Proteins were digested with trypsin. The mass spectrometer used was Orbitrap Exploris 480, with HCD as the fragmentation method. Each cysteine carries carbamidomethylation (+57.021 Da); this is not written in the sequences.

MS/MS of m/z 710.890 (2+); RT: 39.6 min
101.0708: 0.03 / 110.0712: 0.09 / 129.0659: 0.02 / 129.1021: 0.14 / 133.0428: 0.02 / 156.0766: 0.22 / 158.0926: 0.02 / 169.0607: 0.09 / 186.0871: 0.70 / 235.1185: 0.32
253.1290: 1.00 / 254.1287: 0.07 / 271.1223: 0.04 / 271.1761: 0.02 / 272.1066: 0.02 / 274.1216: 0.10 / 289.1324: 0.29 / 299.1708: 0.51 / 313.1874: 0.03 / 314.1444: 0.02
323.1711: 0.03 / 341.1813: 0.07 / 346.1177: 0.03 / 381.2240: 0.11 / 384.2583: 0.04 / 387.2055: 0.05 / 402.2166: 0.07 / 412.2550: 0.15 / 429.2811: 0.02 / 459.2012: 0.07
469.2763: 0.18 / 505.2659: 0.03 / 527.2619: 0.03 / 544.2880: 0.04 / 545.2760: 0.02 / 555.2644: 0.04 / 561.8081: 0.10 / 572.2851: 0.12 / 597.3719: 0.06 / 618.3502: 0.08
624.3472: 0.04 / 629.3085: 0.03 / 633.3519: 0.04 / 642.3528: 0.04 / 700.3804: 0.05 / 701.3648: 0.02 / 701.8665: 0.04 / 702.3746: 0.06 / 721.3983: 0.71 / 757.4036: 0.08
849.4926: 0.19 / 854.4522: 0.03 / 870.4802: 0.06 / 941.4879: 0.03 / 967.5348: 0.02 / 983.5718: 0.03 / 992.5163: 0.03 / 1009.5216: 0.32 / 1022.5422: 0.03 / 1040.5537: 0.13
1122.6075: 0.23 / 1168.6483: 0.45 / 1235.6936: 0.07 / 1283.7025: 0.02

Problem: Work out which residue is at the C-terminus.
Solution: H, that is, histidine.

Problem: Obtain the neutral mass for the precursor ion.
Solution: Mass (neutral) 1419.765 Da, computed as (m/z − 1.00728) × 2.

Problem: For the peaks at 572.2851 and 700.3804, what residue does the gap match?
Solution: Delta = 128.0953; match: lysine (K) (residue mass 128.0950).

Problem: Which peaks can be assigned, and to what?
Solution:
m/z 101.0708: immonium Q
m/z 110.0712: immonium H
m/z 133.0428: immonium C(cam)
m/z 156.0766: y1
m/z 158.0926: a2
m/z 169.0607: b2-NH3
m/z 186.0871: b2
m/z 235.1185: y2-H2O
m/z 253.1290: y2
m/z 271.1761: a3
m/z 274.1216: LC internal
m/z 289.1324: CK internal
m/z 299.1708: b3
m/z 341.1813: PGSV internal
m/z 381.2240: y3
m/z 384.2583: a4
m/z 387.2055: ILC internal
m/z 402.2166: LCK internal
m/z 412.2550: b4
m/z 469.2763: PGSVK internal
m/z 505.2659: y9^2
m/z 544.2880: a5
m/z 555.2644: b5-NH3
m/z 561.8081: y10^2
m/z 572.2851: b5
m/z 618.3502: y11^2
m/z 624.3472: y6
m/z 633.3519: b12^2
m/z 700.3804: b6
m/z 702.3746: parent-NH3^2
m/z 721.3983: y7
m/z 849.4926: y8
m/z 854.4522: b8
m/z 941.4879: b9
m/z 1009.5216: y9
m/z 1022.5422: b10-H2O
m/z 1040.5537: b10
m/z 1122.6075: y10
m/z 1168.6483: b11
m/z 1235.6936: y11

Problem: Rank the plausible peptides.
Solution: GQILCKPGSVKPH (99%)

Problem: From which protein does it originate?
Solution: Elongation factor Tu (tuf1, Q1MIE3, Rhizobium johnstonii), residues 287 to 299 (shared; other genes: 1).

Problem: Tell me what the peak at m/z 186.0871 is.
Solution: Peak at m/z 186.0871, assigned b2: the first 2 residues (GQ), charge 1+.

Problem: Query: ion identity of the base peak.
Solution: The ion observed at m/z 253.1290 is y2. It represents the last 2 residues (PH), charge 1+.